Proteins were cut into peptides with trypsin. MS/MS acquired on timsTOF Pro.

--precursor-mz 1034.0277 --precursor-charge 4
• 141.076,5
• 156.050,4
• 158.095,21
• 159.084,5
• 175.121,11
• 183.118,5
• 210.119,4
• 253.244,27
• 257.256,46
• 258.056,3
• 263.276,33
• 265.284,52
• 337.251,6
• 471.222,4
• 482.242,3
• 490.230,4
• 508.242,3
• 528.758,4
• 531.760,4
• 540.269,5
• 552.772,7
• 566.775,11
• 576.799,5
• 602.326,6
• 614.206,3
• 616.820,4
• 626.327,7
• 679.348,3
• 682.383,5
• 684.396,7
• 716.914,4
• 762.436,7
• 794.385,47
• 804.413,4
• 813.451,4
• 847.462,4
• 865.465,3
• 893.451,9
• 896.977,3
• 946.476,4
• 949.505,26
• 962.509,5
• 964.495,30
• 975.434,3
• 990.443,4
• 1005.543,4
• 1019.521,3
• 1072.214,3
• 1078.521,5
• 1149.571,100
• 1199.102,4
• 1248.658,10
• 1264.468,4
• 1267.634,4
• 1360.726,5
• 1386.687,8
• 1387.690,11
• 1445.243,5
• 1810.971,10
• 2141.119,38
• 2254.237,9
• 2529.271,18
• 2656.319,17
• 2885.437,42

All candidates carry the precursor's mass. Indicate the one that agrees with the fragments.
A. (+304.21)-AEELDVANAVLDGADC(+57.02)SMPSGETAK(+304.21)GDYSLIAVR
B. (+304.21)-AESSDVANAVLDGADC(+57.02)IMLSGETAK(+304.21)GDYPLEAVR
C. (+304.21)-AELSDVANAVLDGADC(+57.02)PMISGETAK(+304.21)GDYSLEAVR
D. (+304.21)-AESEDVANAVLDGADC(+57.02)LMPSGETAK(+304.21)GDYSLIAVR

Which one? B, (+304.21)-AESSDVANAVLDGADC(+57.02)IMLSGETAK(+304.21)GDYPLEAVR.

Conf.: secure
Peaks accounted for:
  1149.571 b9+
  794.385 b5+
  2885.437 y24+
  2141.119 y17+
  964.495 b7+
  158.095 y1-NH3+
  2529.271 y20+
  175.121 y1+
  1248.658 b10+
  893.451 b6+
  2254.237 y18+
  1386.687 y23++
  684.396 y6+
  1078.521 b8+
  962.509 y8+
  1005.543 y16++
  847.462 y7+
  1199.102 y19-NH3++
  946.476 b7-H2O+
  1019.521 y9+
  896.977 y14-NH3++
  679.348 b4+
  865.465 a6+